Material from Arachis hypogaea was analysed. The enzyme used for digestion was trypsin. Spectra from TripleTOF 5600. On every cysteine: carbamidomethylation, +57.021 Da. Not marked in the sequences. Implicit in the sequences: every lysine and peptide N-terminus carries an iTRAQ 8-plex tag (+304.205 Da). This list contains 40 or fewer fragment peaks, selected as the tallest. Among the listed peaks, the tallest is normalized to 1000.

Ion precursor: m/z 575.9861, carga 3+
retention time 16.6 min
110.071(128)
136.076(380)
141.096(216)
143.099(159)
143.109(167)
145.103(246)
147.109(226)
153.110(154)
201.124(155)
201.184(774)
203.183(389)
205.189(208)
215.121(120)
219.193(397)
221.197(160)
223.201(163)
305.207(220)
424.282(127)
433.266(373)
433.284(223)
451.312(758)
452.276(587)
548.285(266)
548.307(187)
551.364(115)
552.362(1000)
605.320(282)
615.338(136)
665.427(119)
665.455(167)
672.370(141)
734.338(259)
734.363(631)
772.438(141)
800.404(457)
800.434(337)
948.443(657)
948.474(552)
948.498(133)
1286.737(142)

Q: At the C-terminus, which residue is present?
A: Lysine (K).

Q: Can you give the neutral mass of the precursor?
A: Result 1724.936 Da; calc: (m/z − 1.00728) × 3.

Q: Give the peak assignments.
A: 451.312 y1, 552.362 y2, 665.455 y3, 433.266 b1, 548.307 b2, 605.320 b3, 734.363 b4, 948.443 b6

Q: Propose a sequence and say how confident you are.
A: QDGEVDILTK
Probability correct: 99%

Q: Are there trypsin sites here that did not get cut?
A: Count: 0.

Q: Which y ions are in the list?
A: y1, y2 and y3.

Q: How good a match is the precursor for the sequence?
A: The theoretical m/z is 575.9996, which gives an error of -23.4 ppm.

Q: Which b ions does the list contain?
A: b1, b2, b3, b4 and b6.